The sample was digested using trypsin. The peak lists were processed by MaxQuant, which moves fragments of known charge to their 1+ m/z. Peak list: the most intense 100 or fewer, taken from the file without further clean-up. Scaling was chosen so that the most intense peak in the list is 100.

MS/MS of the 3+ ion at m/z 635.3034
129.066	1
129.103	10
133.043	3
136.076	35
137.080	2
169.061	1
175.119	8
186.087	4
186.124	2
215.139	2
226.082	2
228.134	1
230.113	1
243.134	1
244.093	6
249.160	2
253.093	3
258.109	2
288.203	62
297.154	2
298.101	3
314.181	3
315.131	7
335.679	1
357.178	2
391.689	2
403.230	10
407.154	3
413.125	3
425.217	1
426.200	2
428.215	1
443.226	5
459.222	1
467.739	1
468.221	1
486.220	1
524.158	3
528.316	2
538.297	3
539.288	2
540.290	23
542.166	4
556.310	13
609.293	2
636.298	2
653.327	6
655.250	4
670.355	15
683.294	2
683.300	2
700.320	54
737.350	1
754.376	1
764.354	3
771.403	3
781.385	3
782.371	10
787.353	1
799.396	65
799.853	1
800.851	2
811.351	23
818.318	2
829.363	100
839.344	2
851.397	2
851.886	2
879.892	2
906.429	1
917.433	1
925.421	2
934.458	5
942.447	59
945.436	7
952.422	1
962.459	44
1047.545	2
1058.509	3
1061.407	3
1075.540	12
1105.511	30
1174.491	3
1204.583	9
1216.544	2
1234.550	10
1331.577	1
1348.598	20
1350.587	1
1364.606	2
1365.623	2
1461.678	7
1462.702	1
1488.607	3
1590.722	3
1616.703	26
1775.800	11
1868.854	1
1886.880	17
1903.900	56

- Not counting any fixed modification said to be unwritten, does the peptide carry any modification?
  Yes, the peptide carries carbamidomethylation on C11.

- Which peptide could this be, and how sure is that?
  - KGQEINEYIEC[Carbamidomethyl]HDIR, probability 99%

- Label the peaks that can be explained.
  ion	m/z
y1	175.12
y2	288.20
y3	403.23
y4	540.29
y5	700.32
y6	829.36
y7	942.45
y8	1105.51
y9	1234.55
y10	1348.60
y11	1461.68
y12	1590.72
y14	1775.80
b2	186.12
b3	314.18
b4	443.23
b5	556.31
b6	670.36
b6++	335.68
b7	799.40
b8	962.46
b9	1075.54
b10	1204.58
b11	1364.61
b13	1616.70
y5-NH3	683.29
y6-H2O	811.35
y7-NH3	925.42
y9-H2O	1216.54
y10-NH3	1331.58
y12-NH3++	787.35
y14-NH3++	879.89
b3-NH3	297.15
b4-H2O	425.22
b4-NH3	426.20
b5-H2O	538.30
b5-NH3	539.29
b6-NH3	653.33
b7-H2O	781.39
b7-NH3	782.37
b7-NH3++	391.69
b8-NH3	945.44
b9-NH3	1058.51
b13-H2O++	799.85
a5	528.32
a7	771.40
a8	934.46
a9	1047.55
precursor	1903.90
internal-GQ	186.09
internal-EI-CO	215.14
internal-NE-H2O	226.08
internal-IN	228.13
internal-QE-CO	230.11
internal-EI	243.13
internal-NE	244.09
internal-HD	253.09
internal-QE	258.11
internal-GQE	315.13
internal-EIN	357.18
internal-NEY	407.15
internal-C[Carbamidomethyl]HD	413.13
internal-GQEI	428.22
internal-EINE	486.22
internal-EC[Carbamidomethyl]HD	542.17
immonium C(cam)	133.04
immonium Y	136.08
immonium Y isotope	137.08

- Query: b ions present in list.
  b2, b3, b4, b5, b6, b7, b8, b9, b10, b11 and b13.

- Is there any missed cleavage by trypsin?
  The missed-cleavage count is 1, with no cut after K1.

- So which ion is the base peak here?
  The ion observed at m/z 829.363 is y6. It represents the last 6 residues (ECHDIR), charge 1+.

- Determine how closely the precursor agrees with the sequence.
  Calc. m/z 635.3037, error -0.5 ppm.